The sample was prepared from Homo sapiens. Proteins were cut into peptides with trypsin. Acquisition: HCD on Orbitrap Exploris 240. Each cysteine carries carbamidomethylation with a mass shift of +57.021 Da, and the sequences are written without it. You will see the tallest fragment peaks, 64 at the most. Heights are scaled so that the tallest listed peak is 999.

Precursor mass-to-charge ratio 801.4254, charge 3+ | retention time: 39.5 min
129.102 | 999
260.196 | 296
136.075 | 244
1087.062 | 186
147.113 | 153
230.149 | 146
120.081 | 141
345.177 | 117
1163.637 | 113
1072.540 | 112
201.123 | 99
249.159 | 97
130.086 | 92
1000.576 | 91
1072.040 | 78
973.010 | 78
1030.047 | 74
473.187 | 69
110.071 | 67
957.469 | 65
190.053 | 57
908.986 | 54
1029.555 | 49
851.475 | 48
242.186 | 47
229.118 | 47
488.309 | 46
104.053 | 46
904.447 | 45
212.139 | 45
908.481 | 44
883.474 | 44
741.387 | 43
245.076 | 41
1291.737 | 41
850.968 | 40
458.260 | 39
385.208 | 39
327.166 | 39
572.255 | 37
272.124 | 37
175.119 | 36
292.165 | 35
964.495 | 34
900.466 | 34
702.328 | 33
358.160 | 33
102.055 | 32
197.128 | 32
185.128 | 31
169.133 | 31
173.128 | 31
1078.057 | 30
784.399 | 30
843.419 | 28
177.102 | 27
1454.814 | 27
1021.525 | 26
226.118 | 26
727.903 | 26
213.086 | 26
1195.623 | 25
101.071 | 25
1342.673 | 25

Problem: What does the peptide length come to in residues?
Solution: Number of residues: 20.

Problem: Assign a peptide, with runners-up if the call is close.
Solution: TKDIEDVFYKYGAIRDIDLK
Reliability: 99%

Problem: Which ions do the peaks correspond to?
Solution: 102.055 (imm(E)); 120.081 (imm(F)); 129.102 (y1-H2O); 130.086 (y1-NH3); 136.075 (imm(Y)); 147.113 (y1); 185.128 (AI internal); 201.123 (DI-CO internal); 212.139 (b2-H2O); 229.118 (DI internal); 230.149 (b2); 242.186 (y2-H2O); 245.076 (ED internal); 260.196 (y2); 292.165 (YK internal); 327.166 (b3-H2O); 345.177 (b3); 358.160 (DIE internal); 458.260 (b4); 473.187 (DIED internal); 488.309 (y4); 702.328 (b6); 727.903 (y12^2+); 850.968 (y14^2+); 851.475 (y14^2+ iso1); 900.466 (b15^2+); 908.481 (y15^2+); 908.986 (y15^2+ iso1); 964.495 (y16-NH3^2+); 973.010 (y16^2+); 1000.576 (y9); 1029.555 (y17^2+); 1072.040 (b18^2+); 1072.540 (b18^2+ iso1); 1078.057 (y18-H2O^2+); 1087.062 (y18^2+); 1163.637 (y10); 1291.737 (y11); 1454.814 (y12)

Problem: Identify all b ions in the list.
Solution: b2, b3, b4, b6, b15 and b18.

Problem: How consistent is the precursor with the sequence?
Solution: Calculation gives m/z 801.4249, hence an error of +0.6 ppm.

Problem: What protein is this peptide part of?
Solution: Serine/arginine-rich splicing factor 1 (SRSF1, Q07955), residues 29 to 48.